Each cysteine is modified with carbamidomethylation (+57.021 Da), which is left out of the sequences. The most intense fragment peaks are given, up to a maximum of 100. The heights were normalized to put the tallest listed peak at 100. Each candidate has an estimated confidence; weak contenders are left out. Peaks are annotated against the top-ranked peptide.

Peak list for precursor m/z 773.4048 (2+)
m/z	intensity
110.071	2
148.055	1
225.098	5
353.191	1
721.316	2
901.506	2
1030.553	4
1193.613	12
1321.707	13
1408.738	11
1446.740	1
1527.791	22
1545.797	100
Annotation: 901.506 (y8) | 1030.553 (y9 +E) | 1193.613 (y10 +Y) | 1321.707 (y11 +K) | 1408.738 (y12 +S) | 225.098 (b2 +HS) | 353.191 (b3 +K) | 1545.797 (prec) | 110.071 (imm H)
Proposed peptide: HSKYEELQVTVGR, 90%
Elemental formula: C67H108N20O22 | Precursor error: +0.2 ppm | Matched intensity: 85% | Bond coverage: 5 of 12 | From protein: Keratin, type II cytoskeletal 2 epidermal (KRT2, P35908) | Protein positions: 372-384 | Taxon: Homo sapiens | Order not shown by the fragments: E6-R13

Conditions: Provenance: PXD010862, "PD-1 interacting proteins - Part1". Source organism: Mus musculus. Sample conditions: material: CD4+ effector T cells; extract: Strep-Tactin affinity purification of PD-1 complexes. Cleaved with trypsin. Instrument: Orbitrap Fusion Lumos. Note that fragments of known charge are reported as if singly charged.